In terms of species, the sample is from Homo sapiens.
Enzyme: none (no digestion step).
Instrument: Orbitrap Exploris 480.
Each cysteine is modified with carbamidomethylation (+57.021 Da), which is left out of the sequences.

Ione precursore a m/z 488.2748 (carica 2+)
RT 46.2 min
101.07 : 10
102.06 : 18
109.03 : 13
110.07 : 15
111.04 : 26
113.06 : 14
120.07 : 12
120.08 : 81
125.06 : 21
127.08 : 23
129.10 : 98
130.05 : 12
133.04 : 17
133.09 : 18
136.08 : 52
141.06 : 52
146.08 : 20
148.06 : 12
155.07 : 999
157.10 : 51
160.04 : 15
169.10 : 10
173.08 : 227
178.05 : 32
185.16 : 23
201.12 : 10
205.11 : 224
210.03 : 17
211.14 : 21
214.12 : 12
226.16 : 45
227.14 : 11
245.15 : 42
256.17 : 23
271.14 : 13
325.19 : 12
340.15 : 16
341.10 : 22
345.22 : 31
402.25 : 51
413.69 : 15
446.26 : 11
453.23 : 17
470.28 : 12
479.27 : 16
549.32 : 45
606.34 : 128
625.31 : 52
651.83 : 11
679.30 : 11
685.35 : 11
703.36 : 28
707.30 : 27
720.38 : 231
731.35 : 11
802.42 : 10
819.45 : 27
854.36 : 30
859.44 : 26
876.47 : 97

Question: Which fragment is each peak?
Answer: 120.08 F immonium, 129.10 a2, 157.10 b2, 256.17 b3, 271.14 internal-GVN, 402.25 y4, 479.27 prec-H2O^2, 549.32 y5, 606.34 y6, 703.36 y7-NH3, 720.38 y7, 802.42 y8-NH3, 819.45 y8, 859.44 y9-NH3, 876.47 y9

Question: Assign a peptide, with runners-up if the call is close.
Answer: VGVNGFGRIG, probability 99%